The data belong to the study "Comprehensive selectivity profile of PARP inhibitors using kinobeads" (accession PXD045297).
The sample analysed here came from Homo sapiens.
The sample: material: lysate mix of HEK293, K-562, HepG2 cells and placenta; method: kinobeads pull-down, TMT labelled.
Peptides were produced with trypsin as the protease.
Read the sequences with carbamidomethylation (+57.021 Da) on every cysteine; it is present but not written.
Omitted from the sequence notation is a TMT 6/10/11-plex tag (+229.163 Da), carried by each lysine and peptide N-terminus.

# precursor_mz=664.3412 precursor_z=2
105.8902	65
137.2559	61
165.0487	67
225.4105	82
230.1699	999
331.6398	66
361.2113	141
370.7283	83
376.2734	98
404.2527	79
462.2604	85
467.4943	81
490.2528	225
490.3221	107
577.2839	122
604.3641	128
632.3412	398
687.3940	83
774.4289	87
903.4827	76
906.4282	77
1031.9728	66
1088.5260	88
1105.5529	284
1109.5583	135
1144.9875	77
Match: MESM[+15.9949]NGGK
Certainty: 0.99
Monoisotopic mass: 1326.6678 Da | Explained intensity: 64% | Backbone bonds with an ion: 6 of 7 | Source protein: Aldehyde dehydrogenase 1A1 (ALDH1A1, P00352) | Species: Homo sapiens | Neutral mass: 1326.668 Da | Peptide ends: one end was not made by the enzyme | Order taken from the database: none
Peak annotations: 230.1699 (tag ion); 632.3412 (prec-CH4SO²⁺); 490.2528 (b2); 361.2113 (b1); 604.3641 (y4); 577.2839 (b3); 490.3221 (y3); 376.2734 (y1); 774.4289 (y6-CH4SO); 462.2604 (a2); 687.3940 (y5-CH4SO)